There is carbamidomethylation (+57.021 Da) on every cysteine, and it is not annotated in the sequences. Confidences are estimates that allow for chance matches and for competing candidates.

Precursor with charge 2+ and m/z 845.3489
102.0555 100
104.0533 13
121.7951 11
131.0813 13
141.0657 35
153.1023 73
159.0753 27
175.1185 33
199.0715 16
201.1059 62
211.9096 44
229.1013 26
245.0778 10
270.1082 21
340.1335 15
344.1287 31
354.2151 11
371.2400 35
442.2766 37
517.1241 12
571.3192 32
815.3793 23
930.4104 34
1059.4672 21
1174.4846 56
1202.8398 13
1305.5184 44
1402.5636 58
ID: ASEPMDEDEDEAPVR [confident, 99%]
Modifications: none; Chemical formula: C67H104N18O31S; Calculated mass: 1688.6836 Da; Precursor error: -0.2 ppm; Explained intensity: 80%; Species: Cupriavidus necator; Residues the ladder does not order: A1-S2, E9-D10, P13-V14
Marked peaks: 102.0555 imm. E, 104.0533 imm. M, 131.0813 a2, 141.0657 b2-H2O, 159.0753 b2, 175.1185 y1, 201.1059 PM-CO internal, 229.1013 PM internal, 245.0778 DE internal, 270.1082 b3-H2O, 344.1287 PMD internal, 354.2151 y3-NH3, 371.2400 y3, 442.2766 y4, 571.3192 y5, 815.3793 y7, 930.4104 y8, 1059.4672 y9, 1174.4846 y10, 1305.5184 y11, 1402.5636 y12

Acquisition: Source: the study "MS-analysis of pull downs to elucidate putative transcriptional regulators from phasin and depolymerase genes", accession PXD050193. The sample was taken from Cupriavidus necator H16. Recorded for this sample: strain: Re2058/pCB113 (derived from H16); material: promoter pull-down eluate from crude protein extract; medium: mineral salts medium with canola oil and urea; treatment: promoter DNA pull-down. Proteins were digested with trypsin. Instrument used: Q Exactive HF. These are deconvoluted peaks, so an ion of higher charge, the precursor included, can appear at its 1+ m/z.